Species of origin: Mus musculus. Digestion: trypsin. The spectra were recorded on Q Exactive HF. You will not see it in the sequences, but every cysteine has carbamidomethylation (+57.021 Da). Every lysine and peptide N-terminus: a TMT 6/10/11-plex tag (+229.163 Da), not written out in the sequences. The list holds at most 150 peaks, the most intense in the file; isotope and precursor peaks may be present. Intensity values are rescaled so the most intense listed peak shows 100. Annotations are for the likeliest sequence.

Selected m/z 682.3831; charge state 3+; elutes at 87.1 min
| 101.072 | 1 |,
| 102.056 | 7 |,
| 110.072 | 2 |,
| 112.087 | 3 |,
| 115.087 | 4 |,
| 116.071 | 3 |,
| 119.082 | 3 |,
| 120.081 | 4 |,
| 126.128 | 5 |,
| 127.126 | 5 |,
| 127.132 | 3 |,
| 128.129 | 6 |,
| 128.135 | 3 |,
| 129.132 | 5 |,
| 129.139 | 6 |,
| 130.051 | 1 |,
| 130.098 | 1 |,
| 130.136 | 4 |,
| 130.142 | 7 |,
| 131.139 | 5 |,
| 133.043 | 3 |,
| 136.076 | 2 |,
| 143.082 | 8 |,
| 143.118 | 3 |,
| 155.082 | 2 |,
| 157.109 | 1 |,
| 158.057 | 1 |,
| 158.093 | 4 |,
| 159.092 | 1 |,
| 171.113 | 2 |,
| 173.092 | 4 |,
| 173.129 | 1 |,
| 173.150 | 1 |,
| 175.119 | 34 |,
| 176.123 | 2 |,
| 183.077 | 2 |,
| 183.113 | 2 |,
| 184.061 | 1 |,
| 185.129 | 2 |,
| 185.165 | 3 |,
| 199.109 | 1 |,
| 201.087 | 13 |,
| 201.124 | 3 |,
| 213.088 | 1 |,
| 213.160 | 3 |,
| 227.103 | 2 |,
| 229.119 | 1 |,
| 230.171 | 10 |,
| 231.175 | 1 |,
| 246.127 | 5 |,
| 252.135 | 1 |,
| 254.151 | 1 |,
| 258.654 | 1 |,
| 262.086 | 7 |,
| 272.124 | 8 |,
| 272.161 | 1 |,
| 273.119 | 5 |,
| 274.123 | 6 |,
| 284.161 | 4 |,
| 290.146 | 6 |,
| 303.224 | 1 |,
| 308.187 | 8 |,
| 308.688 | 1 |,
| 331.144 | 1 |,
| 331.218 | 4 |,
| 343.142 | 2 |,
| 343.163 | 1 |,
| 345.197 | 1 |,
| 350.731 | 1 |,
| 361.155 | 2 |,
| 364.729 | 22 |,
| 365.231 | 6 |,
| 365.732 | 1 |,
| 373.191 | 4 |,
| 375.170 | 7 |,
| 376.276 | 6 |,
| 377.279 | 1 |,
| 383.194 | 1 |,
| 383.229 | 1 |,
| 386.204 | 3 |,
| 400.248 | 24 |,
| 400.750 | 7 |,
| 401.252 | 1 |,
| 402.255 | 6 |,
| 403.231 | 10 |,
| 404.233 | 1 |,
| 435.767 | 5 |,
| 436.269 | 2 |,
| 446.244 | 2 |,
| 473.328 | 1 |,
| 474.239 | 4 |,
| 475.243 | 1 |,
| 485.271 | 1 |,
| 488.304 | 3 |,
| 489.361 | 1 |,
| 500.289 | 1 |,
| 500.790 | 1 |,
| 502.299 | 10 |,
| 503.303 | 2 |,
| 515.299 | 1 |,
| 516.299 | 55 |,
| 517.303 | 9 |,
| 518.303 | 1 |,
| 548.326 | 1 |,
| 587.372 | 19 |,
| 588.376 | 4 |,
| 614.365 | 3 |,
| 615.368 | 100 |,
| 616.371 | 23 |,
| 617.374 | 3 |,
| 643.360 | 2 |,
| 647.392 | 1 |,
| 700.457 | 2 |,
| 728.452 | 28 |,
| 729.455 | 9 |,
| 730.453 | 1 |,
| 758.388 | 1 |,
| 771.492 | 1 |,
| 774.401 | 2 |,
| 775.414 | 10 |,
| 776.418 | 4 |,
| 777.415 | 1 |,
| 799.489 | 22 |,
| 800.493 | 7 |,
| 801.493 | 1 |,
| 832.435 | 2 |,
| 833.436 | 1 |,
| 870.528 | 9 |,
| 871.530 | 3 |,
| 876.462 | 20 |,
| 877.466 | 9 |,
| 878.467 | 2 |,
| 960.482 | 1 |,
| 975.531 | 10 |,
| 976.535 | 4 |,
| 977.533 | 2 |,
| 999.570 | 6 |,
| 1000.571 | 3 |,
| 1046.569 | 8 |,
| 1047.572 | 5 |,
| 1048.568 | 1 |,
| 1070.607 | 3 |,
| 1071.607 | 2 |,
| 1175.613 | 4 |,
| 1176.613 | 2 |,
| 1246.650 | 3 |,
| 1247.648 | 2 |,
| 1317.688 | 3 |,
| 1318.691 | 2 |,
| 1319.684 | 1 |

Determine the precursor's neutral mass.
2044.127 Da, found by subtracting 1.00728 from the m/z and multiplying the difference by 3.

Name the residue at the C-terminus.
Arginine, i.e. R.

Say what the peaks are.
y_1 +R at 175.119; y_2 +D at 290.146; y_3 +I at 403.231; y_4 +V at 502.299; y_6 +CL at 775.414; y_7 +T at 876.462; y_8 +V at 975.531; y_9 +A at 1046.569; y_10 +E at 1175.613; y_11 +A at 1246.650; y_12 +A at 1317.688; b_1 +T at 331.218; b_2 +A at 402.255; b_3 +N at 516.299; b_4 +V at 615.368; b_5 +I at 728.452; b_6 +A at 799.489; b_7 +A at 870.528; b_8 +E at 999.570; b_9 +A at 1070.607; y_1-H2O at 157.109; y_1-NH3 at 158.093; y_2-NH3 at 273.119; y_3-NH3 at 386.204; y_4-NH3 at 485.271; y_6-NH3 at 758.388; a_1 at 303.224; a_3 at 488.304; a_4 at 587.372; a_5 at 700.457; a_6 at 771.492; AA-CO internal at 115.087; AA internal at 143.082; AV-CO internal at 143.118; AV internal at 171.113; AE-CO internal at 173.092; VT-CO internal at 173.129; AE-H2O internal at 183.077; VT-H2O internal at 183.113; IA internal at 185.129; VI-CO internal at 185.165; AE internal at 201.087; VT internal at 201.124; VI internal at 213.160; ID internal at 229.119; CL-CO internal at 246.127; AVT-H2O internal at 254.151; TC internal at 262.086; AAE internal at 272.124; AVT internal at 272.161; CL internal at 274.123; VTC-H2O internal at 343.142; AAEA internal at 343.163; VTC internal at 361.155; CLV internal at 373.191; TCL internal at 375.170; VTCL internal at 474.239; Imm-E at 102.056; Imm-R-NH3 at 112.087; Imm-C(cam) at 133.043; intact tag at 230.171; reporter at 126.128; reporter at 127.126; reporter at 127.132; reporter at 128.129; reporter at 128.135; reporter at 129.132; reporter at 129.139; reporter at 130.136; reporter at 130.142; reporter at 131.139; y_1 M+1 at 176.123; intact tag M+1 at 231.175; y_3 M+1 at 404.233; VTCL internal M+1 at 475.243; y_4 M+1 at 503.303; b_3 M+1 at 517.303; b_3 M+2 at 518.303; a_4 M+1 at 588.376; b_4 M+1 at 616.371; b_4 M+2 at 617.374; b_5 M+1 at 729.455; b_5 M+2 at 730.453; y_6 M+1 at 776.418; y_6 M+2 at 777.415; b_6 M+1 at 800.493; b_6 M+2 at 801.493; b_7 M+1 at 871.530; y_7 M+1 at 877.466; y_7 M+2 at 878.467; y_8 M+1 at 976.535; y_8 M+2 at 977.533; b_8 M+1 at 1000.571; y_9 M+1 at 1047.572; y_9 M+2 at 1048.568; b_9 M+1 at 1071.607; y_10 M+1 at 1176.613; y_11 M+1 at 1247.648; y_12 M+1 at 1318.691; y_12 M+2 at 1319.684

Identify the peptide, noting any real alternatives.
* TANVIAAEAVTCLVIDR [99%]

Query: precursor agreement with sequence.
From the calculated m/z, 682.3803, an error of +4.2 ppm follows.

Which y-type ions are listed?
y1, y2, y3, y4, y6, y7, y8, y9, y10, y11 and y12.

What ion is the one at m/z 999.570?
Peak m/z 999.570 -> b_8: the first 8 residues (TANVIAAE), charge 1+.